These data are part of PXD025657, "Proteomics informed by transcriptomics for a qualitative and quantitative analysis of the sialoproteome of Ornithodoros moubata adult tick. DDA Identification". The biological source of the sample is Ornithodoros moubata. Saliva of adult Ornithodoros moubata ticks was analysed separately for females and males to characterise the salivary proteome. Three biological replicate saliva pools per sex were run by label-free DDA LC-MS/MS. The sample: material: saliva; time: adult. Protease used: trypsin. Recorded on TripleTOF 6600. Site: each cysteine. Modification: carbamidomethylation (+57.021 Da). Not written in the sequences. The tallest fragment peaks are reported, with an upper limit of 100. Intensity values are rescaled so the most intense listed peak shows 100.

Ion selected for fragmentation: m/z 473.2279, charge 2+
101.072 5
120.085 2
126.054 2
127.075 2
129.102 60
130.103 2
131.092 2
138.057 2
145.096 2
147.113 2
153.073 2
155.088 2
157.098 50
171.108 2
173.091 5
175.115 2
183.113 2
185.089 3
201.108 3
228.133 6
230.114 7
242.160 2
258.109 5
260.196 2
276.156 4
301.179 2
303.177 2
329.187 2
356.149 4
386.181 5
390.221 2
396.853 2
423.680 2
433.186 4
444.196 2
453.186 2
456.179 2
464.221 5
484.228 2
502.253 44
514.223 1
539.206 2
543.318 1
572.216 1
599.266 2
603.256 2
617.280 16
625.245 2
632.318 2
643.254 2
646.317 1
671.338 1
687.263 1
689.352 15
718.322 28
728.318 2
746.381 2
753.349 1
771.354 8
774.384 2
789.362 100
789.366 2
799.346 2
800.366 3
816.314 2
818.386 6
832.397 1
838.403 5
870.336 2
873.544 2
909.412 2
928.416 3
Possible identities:
- GVATDPEEK: confident, 99%
Modified residues: none; Precursor mass error: -4.1 ppm; Share of listed intensity explained: 72%; Bond coverage: 6 of 8; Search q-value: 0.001
What each peak is: {"129.102": "a_2", "145.096": "internal AT-CO", "147.113": "y_1", "157.098": "b_2", "173.091": "internal AT", "228.133": "b_3", "276.156": "y_2", "329.187": "b_4", "386.181": "y_7-H2O++", "464.221": "precursor-H2O++", "502.253": "y_4", "599.266": "y_5-H2O", "617.280": "y_5", "718.322": "y_6", "771.354": "y_7-H2O", "789.362": "y_7", "799.346": "b_8"}